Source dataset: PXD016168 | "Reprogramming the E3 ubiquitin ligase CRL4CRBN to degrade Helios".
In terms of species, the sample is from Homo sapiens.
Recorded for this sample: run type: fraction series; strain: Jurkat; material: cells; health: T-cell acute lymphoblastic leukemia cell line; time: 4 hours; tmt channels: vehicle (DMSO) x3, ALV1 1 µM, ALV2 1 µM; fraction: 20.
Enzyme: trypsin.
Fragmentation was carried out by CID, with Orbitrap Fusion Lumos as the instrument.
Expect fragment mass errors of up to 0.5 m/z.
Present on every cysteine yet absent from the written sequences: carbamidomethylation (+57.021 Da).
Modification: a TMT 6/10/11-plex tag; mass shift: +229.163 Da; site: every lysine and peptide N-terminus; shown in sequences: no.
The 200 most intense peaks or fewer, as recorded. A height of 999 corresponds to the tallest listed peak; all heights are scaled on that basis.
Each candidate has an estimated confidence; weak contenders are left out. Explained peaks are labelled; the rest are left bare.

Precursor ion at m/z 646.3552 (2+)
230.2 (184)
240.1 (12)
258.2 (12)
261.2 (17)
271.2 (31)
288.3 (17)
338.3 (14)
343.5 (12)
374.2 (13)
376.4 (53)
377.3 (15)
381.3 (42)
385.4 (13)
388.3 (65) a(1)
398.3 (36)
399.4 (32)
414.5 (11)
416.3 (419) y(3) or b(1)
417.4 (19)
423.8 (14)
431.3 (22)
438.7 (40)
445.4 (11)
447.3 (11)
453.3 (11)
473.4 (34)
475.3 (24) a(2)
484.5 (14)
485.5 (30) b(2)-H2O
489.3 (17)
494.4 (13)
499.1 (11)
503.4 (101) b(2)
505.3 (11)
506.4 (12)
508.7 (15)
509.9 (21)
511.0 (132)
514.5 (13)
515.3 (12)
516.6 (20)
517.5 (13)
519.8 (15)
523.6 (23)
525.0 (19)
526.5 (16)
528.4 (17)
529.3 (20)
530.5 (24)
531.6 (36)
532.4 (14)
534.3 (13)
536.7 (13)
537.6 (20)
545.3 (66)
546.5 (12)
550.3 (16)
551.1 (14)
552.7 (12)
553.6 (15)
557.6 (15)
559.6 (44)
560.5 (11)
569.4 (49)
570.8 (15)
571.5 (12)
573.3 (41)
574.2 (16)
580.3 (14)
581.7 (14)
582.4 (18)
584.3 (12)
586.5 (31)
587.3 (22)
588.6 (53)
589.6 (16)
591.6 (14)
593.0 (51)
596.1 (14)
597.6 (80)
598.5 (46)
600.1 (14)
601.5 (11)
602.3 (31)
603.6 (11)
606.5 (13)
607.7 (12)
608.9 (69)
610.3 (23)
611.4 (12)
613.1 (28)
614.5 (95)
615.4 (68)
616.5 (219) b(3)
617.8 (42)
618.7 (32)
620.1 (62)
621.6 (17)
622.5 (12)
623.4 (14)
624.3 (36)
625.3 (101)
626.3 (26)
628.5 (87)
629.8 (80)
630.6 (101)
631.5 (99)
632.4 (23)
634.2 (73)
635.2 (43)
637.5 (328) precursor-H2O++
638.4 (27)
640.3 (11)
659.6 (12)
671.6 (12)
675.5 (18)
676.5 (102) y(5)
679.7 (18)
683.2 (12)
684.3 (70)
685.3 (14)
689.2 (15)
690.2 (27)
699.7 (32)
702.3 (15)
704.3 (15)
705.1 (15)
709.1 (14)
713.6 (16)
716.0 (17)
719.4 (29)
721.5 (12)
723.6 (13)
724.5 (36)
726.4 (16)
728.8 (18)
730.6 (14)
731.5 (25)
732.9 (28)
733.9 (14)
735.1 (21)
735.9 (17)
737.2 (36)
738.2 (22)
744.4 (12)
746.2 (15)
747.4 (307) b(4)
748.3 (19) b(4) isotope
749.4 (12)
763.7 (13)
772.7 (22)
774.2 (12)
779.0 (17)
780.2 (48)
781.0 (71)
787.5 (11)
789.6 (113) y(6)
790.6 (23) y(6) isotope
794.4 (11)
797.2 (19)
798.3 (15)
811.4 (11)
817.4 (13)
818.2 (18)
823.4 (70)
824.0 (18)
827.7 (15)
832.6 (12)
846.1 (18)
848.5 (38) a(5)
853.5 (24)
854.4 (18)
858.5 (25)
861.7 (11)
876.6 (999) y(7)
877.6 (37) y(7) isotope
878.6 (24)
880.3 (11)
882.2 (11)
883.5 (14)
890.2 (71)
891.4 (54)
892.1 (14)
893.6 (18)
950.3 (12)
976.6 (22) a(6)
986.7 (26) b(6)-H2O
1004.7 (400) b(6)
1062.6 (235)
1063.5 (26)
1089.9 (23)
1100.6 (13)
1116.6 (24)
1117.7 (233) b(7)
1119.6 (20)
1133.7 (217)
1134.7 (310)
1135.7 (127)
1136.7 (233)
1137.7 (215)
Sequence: WSLMEQIR
Reliability: secure, 99%
Modified residues: only the fixed ones
Formula: C55[13C]4H95N14[15N]O15S
Mass error: +0.1 ppm
Backbone bonds with an ion: 6 of 7
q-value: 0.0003
Source protein: RAB11-binding protein RELCH (RELCH, Q9P260)
Position in protein: 374-381
Neutral mass: 1290.696 Da